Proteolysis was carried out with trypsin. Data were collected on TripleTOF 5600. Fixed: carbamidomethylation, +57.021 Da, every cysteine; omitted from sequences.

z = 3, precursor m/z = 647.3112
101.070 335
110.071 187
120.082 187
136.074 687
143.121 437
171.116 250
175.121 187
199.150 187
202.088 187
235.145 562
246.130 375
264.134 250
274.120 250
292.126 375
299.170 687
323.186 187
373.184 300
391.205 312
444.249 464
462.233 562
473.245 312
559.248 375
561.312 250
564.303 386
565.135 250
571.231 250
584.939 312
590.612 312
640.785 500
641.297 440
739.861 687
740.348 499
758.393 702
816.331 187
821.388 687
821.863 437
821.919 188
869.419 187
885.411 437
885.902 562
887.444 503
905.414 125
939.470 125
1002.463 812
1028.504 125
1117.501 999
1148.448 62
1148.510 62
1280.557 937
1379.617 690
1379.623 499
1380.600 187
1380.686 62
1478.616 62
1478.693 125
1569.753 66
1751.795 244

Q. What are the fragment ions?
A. [(175.121, "y1"), (564.303, "y4"), (758.393, "y6"), (887.444, "y7"), (1002.463, "y8"), (1117.501, "y9"), (559.248, "y9++"), (1280.557, "y10"), (640.785, "y10++"), (1379.623, "y11"), (1478.693, "y12"), (739.861, "y12++"), (821.388, "y13++"), (885.411, "y14++"), (590.612, "y14+++"), (299.170, "b3"), (462.233, "b4"), (561.312, "b5"), (869.419, "y7-H2O"), (1751.795, "y14-H2O"), (641.297, "prec-H2O+++"), (101.070, "imm(Q)"), (110.071, "imm(H)"), (120.082, "imm(F)"), (136.074, "imm(Y)")]

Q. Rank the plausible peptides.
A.
- AVQYVVYDDEGHFLER: almost certain